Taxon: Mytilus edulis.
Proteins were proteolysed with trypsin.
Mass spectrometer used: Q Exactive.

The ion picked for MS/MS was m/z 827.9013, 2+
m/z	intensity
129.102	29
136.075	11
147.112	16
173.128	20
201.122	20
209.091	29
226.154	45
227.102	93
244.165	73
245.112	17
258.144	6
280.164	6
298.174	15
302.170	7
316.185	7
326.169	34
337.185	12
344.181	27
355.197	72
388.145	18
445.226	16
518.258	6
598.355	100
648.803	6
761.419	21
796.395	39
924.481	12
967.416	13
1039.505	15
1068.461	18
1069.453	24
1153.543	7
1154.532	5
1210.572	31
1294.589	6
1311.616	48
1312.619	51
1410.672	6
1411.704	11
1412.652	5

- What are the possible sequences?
  [Acetyl]-TTVTGNDYYPKEPK
Reliability: 99%

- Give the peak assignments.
  129.10 y1-H2O, 136.08 immonium Y, 147.11 y1, 173.13 int. TV-CO, 201.12 int. TV, 226.15 y2-H2O, 227.10 b2-H2O, 244.17 y2, 245.11 b2, 258.14 int. KE, 302.17 int. TVT, 316.19 a3, 326.17 b3-H2O, 344.18 b3, 355.20 y3-H2O, 388.15 int. TGND, 445.23 b4, 518.26 int. YPKE, 598.36 y5, 761.42 y6, 924.48 y7, 1039.51 y8, 1153.54 y9, 1210.57 y10, 1294.59 y11-NH3, 1311.62 y11, 1312.62 y11 13C, 1410.67 y12

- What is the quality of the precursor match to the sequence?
  The m/z should be 827.9016 in theory, so the error is -0.3 ppm.

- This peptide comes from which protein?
  SLC29A1_2_3 (MEDL_45621, A0A8S3THK0), residues 2 to 15.

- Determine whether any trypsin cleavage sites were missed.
  1: after K11.